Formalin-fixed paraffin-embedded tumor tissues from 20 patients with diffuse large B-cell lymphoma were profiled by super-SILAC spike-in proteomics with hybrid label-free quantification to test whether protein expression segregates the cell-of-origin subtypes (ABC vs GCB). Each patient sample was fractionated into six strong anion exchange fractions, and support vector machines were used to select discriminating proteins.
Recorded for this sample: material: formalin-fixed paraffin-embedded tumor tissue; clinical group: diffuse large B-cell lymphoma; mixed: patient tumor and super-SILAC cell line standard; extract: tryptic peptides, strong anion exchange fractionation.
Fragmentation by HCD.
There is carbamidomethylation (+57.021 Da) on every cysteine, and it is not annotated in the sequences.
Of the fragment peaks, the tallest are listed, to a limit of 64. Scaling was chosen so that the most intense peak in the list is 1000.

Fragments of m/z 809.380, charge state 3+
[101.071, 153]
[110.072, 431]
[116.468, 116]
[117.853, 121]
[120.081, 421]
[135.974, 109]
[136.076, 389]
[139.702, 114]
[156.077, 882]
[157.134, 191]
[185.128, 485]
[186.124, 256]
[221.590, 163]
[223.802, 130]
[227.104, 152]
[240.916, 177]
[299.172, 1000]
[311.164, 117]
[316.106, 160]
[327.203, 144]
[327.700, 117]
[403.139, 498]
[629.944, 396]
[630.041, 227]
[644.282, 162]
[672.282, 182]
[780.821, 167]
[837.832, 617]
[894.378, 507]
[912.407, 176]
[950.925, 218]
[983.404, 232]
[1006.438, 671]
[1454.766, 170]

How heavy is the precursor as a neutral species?
Multiplying (m/z − 1.00728) by 3 gives a neutral mass of 2425.118 Da.

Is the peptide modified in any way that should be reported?
No, nothing to report.

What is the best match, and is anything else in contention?
LANVQLLDTDGGFVHSDGAISCH
Posterior probability: 0.90

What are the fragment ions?
101.071 (imm. Q), 110.072 (imm. H), 120.081 (imm. F), 156.077 (y1), 157.134 (a2), 185.128 (b2), 299.172 (b3), 316.106 (y2), 403.139 (y3), 644.282 (y6), 672.282 (y13++), 837.832 (y16++), 894.378 (y17++), 950.925 (y18++), 983.404 (y9), 1006.438 (y19-NH3++)

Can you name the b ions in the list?
b2 and b3.

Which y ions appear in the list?
y1, y2, y3, y6, y9, y13, y16, y17 and y18.

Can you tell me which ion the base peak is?
Peak at m/z 299.172, assigned b3: the first 3 residues (LAN), charge 1+.

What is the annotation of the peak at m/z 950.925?
The peak at m/z 950.925 is y18++: the last 18 residues (LLDTDGGFVHSDGAISCH), charge 2+.